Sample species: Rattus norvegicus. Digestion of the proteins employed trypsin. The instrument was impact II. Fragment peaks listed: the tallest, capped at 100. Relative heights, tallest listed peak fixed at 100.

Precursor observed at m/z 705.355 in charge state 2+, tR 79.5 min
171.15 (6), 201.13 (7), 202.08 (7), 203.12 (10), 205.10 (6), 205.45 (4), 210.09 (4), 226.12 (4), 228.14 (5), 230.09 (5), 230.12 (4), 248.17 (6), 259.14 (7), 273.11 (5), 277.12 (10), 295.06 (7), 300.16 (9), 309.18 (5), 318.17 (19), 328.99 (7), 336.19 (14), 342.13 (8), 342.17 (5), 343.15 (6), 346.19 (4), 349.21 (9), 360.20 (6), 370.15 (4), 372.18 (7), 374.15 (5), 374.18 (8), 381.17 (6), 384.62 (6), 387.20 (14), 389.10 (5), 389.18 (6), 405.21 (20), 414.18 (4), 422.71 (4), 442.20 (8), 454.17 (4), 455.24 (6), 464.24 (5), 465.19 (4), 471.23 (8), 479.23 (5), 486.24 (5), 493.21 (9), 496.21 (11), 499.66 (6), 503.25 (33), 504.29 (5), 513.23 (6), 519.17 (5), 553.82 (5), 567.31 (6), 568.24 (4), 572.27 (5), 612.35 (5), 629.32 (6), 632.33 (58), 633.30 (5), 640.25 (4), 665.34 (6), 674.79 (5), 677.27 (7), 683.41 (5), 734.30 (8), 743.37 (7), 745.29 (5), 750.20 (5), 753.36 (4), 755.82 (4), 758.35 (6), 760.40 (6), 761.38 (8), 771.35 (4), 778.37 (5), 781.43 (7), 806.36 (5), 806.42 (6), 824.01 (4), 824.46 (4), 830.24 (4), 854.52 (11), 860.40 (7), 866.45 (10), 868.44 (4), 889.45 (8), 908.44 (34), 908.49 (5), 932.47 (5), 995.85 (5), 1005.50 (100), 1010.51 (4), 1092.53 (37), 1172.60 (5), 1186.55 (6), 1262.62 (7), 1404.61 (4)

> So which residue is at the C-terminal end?
K (lysine).

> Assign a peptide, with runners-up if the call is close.
FGLSPFEPWTTK (99%)

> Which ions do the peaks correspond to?
  205.10 b2
  318.17 b3
  387.20 b4-H2O
  389.18 internal WTT
  405.21 b4
  503.25 y8^2
  632.33 y5
  743.37 y6-H2O
  761.38 y6
  778.37 b7
  908.44 y7
  1005.50 y8
  1092.53 y9
  1262.62 y11

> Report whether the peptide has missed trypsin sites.
Zero.